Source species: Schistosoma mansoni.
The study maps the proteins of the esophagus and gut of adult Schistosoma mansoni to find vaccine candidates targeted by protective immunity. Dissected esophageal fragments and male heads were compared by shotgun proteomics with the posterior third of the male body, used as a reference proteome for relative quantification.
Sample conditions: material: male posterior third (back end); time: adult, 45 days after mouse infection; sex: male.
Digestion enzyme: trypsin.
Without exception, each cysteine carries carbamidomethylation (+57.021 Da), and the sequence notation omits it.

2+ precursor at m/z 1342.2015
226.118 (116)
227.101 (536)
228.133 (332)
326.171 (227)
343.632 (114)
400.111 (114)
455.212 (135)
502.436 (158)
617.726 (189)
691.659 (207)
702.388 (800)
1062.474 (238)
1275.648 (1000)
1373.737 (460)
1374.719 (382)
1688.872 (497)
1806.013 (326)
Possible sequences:
#1 LNLSDPEVESLLVACILDNTIQAR (confidence 60%)
Measured neutral mass: 2682.388 Da
What each peak is:
702.388: y6
1373.737: y12
228.133: b2
326.171: int. PEV
455.212: int. PEVE